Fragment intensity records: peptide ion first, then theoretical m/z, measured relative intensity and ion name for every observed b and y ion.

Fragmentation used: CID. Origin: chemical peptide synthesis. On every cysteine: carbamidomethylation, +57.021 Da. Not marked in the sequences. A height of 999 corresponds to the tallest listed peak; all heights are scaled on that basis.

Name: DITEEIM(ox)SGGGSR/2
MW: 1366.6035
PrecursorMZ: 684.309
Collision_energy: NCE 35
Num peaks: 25
229.118 40 b2
262.151 30 y2
319.172 80 y3
330.166 70 b3
376.194 150 y4
433.215 260 y5
455.208 20 y9++
459.209 60 b4
519.730 30 y10++
520.247 589 y6
570.253 999 y11++
588.251 230 b5
626.796 10 y12++
667.283 679 y7
701.335 200 b6
780.367 390 y8
848.371 310 b7
909.409 350 y9
935.403 150 b8
992.424 80 b9
1038.452 170 y10
1049.446 80 b10
1106.467 40 b11
1139.500 140 y11
1193.499 50 b12

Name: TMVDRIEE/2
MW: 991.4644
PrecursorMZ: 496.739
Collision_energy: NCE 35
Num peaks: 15
148.060 40 y1
233.095 320 b2
277.103 80 y2
332.164 70 b3
380.695 60 y6++
390.187 30 y3
423.213 100 b7++
446.216 30 y7++
447.191 230 b4
546.288 30 y4
603.292 30 b5
661.315 220 y5
716.376 280 b6
760.384 999 y6
845.419 250 b7

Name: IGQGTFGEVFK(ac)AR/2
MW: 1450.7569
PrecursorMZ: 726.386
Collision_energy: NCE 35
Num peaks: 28
246.156 80 y2
299.171 80 b3
356.193 30 b4
396.224 20 y6++
416.262 280 y3
424.735 30 y7++
457.241 70 b5
498.269 40 y8++
548.793 40 y9++
563.330 529 y4
577.304 70 y10++
604.309 140 b6
639.330 60 b12++
641.333 709 y11++
661.330 230 b7
662.398 490 y5
669.844 290 y12++
790.373 80 b8
791.441 180 y6
848.462 999 y7
889.441 140 b9
995.531 649 y8
1036.510 130 b10
1096.579 190 y9
1153.600 350 y10
1206.615 90 b11
1277.652 100 b12
1281.659 20 y11

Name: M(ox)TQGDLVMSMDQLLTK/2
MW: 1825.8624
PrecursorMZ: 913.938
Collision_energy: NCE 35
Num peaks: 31
361.245 261 y3
377.149 43 b3
474.329 217 y4
533.767 43 y9++
549.197 130 b5
583.301 43 y10++
602.387 391 y5
639.843 43 y11++
662.281 130 b6
697.357 87 y12++
717.414 608 y6
725.868 87 y13++
761.350 174 b7
789.897 217 y14++
848.455 521 y7
892.390 391 b8
935.487 999 y8
979.422 130 b9
1066.527 869 y9
1110.463 130 b10
1165.596 434 y10
1225.490 391 b11
1278.680 130 y11
1353.548 217 b12
1393.707 43 y12
1450.728 174 y13
1466.632 739 b13
1578.787 130 y14
1579.716 478 b14
1679.834 87 y15
1680.764 174 b15

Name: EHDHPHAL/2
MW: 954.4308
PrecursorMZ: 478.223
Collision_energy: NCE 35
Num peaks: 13
203.139 200 y2
267.109 210 b2
340.198 190 y3
377.157 240 b6++
382.136 380 b3
412.675 999 b7++
413.701 280 y7++
437.251 959 y4
519.195 370 b4
574.310 370 y5
689.337 380 y6
753.306 140 b6
824.343 20 b7

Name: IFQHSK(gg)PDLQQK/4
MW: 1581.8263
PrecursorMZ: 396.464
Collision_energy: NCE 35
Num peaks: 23
147.113 20 y1
258.661 240 y4++
261.160 70 b2
263.642 20 b4++
275.171 30 y2
318.171 30 b7+++
356.514 350 b8+++
364.701 120 y6++
403.230 40 y3
428.227 30 b6++
441.565 110 y10+++
476.754 20 b7++
479.581 40 b11+++
490.588 999 y11+++
516.314 240 y4
526.277 50 b4
529.285 30 y8++
534.267 130 b8++
590.809 20 b9++
597.815 40 y9++
654.838 20 b10++
728.394 50 y6
855.447 20 b6

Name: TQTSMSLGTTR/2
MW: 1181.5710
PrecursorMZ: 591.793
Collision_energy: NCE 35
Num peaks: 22
175.119 10 y1
230.114 330 b2
276.167 60 y2
331.161 90 b3
377.214 90 y3
383.200 20 y7++
418.193 50 b4
426.716 20 y8++
434.236 340 y4
477.240 80 y9++
541.269 60 y10++
547.320 200 y5
549.234 110 b5
634.352 340 y6
636.266 50 b6
749.350 90 b7
765.392 200 y7
806.371 30 b8
852.424 370 y8
907.419 30 b9
953.472 999 y9
1008.467 20 b10

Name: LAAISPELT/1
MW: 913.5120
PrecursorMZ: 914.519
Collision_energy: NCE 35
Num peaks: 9
456.282 40 b5
459.245 539 y4
546.277 310 y5
553.334 20 b6
659.361 100 y6
682.377 470 b7
730.398 100 y7
795.461 999 b8
801.435 20 y8

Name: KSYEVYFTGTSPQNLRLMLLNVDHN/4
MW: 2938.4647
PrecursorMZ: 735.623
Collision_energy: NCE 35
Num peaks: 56
242.611 12 y4++
270.120 25 y2
385.147 62 y3
385.690 25 b6++
459.224 37 b7++
484.215 50 y4
508.240 25 b4
509.748 100 b8++
538.258 25 b9++
559.635 275 y14+++
588.782 87 b10++
598.258 150 y5
607.309 112 b5
612.830 37 y10++
622.328 50 y16+++
624.648 100 b16+++
632.298 112 b11++
641.335 87 y17+++
662.342 100 b17+++
669.372 100 y11++
675.018 137 y18+++
680.825 25 b12++
706.023 75 b18+++
711.342 125 y6
724.041 175 y19+++
743.717 75 b19+++
744.854 25 b13++
770.372 200 b6
778.395 50 y20+++
781.412 112 b20+++
790.422 25 y13++
801.875 12 b14++
819.426 62 b21+++
824.426 87 y7
838.949 999 y14++
852.449 275 b22+++
854.432 37 y22+++
858.417 175 b15++
882.465 112 y15++
890.791 50 b23+++
917.440 137 b7
932.989 225 y16++
936.468 137 b16++
937.797 75 y24+++
955.467 37 y8
961.499 287 y17++
993.010 100 b17++
1012.023 137 y18++
1018.488 75 b8
1058.530 100 b18++
1075.510 25 b9
1085.557 25 y19++
1115.072 112 b19++
1171.614 12 b20++
1176.557 12 b10
1263.589 25 b11

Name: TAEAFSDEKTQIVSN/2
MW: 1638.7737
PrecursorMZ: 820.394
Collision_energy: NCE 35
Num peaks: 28
302.135 172 b3
373.172 242 b4
432.245 20 y4
459.748 50 y8++
517.262 20 y9++
520.240 434 b5
560.304 20 y5
560.778 20 y10++
604.775 71 b11++
607.272 192 b6
634.312 20 y11++
661.352 999 y6
669.830 40 y12++
710.851 30 b13++
722.299 353 b7
734.352 202 y13++
754.367 111 b14++
769.870 61 y14++
789.446 646 y7
851.342 403 b8
918.489 252 y8
979.437 424 b9
1033.516 313 y9
1080.484 20 b10
1120.548 716 y10
1267.616 272 y11
1338.654 121 y12
1467.696 20 y13

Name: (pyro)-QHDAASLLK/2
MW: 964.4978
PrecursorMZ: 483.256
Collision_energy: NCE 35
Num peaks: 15
147.113 70 y1
249.098 559 b2
260.197 90 y2
364.125 460 b3
373.281 80 y3
427.740 40 y8++
435.162 559 b4
460.313 529 y4
506.199 380 b5
531.350 529 y5
593.231 70 b6
602.387 440 y6
706.315 60 b7
717.414 999 y7
819.400 140 b8